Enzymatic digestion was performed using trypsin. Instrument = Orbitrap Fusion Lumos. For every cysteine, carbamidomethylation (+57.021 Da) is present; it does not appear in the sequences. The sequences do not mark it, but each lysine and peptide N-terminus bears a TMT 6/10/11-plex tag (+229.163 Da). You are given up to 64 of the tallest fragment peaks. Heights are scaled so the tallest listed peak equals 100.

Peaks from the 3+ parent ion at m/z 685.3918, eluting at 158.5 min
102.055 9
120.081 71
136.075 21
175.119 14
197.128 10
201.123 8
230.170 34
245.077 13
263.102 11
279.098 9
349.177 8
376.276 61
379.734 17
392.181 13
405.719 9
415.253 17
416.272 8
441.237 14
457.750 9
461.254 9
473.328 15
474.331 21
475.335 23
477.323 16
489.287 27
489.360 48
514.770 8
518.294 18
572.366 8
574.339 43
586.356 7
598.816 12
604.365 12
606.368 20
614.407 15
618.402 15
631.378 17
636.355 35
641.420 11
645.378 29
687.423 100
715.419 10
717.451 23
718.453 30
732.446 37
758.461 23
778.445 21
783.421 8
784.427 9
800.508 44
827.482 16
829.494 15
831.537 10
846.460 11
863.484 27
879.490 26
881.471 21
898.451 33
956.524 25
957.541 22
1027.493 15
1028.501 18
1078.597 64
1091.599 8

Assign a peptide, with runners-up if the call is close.
GSSLIIYDIMNELK
Probability: 0.99

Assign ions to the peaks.
376.276 is y1 +K; 489.360 is y2 +L; 618.402 is y3 +E; 732.446 is y4 +N; 863.484 is y5 +M; 1091.599 is y7 +DI; 461.254 is b3 +GSS; 574.339 is b4 +L; 687.423 is b5 +I; 800.508 is b6 +I; 1078.597 is b8 +YD; 715.419 is y4-NH3; 846.460 is y5-NH3; 392.181 is int. IYD; 102.055 is Imm-E; 136.075 is Imm-Y; 230.170 is whole tag